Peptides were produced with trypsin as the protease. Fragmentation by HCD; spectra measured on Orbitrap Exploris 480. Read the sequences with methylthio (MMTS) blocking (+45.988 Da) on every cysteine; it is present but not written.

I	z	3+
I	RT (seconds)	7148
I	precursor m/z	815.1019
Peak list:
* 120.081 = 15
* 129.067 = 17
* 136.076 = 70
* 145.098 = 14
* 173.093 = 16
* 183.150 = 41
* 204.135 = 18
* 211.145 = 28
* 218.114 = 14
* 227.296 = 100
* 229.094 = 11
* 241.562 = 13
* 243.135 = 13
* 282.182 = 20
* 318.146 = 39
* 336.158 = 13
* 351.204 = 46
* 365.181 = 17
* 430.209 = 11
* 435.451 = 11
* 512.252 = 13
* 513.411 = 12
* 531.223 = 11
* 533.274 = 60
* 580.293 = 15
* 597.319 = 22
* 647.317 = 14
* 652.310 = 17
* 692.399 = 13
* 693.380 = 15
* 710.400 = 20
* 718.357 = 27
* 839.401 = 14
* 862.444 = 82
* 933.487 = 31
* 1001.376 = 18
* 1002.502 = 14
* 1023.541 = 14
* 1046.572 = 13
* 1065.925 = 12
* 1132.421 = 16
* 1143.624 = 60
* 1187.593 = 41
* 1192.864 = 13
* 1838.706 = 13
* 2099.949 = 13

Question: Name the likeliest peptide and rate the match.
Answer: QAFHILYEQGIPLAPLWDFGK (prob. 99%)

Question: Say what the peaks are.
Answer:
- imm F, 120.081
- imm Y, 136.076
- internal IP-CO, 183.150
- y2, 204.135
- internal IP, 211.145
- internal PLA, 282.182
- y5-NH3++, 318.146
- y3, 351.204
- internal PLWD, 512.252
- b5-NH3, 580.293
- b5, 597.319
- y5, 652.310
- b6-NH3, 693.380
- b6, 710.400
- y7, 862.444
- y8, 933.487
- b8, 1002.502
- y9, 1046.572
- y10, 1143.624
- b10, 1187.593

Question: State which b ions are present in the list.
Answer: b5, b6, b8 and b10.

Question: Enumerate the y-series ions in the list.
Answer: y2, y3, y5, y7, y8, y9 and y10.

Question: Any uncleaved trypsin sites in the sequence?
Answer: None present.